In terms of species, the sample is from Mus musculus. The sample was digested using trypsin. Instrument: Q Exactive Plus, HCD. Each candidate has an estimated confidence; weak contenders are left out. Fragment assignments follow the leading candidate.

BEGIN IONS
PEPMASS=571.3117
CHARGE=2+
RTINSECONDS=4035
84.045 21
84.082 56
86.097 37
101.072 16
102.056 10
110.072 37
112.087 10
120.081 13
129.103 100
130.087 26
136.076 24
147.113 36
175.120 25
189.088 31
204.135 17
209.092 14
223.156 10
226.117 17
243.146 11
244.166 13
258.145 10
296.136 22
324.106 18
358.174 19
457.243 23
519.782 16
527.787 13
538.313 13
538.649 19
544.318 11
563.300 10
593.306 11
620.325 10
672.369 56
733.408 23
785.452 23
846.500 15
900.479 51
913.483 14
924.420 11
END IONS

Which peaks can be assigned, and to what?
y1 +K: 147.113
y2 +G: 204.135
y6: 620.325
y7 +L: 733.408
y8 +I: 846.500
b3 +ASH: 296.136
y1-H2O: 129.103
y1-NH3: 130.087
imm(K-NH3): 84.082
imm(L/I): 86.097
imm(H): 110.072

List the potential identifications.
ASHILISTDGK
Reliability: 90%

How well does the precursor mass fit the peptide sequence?
Error in ppm: -4.4 (calculated m/z 571.3142).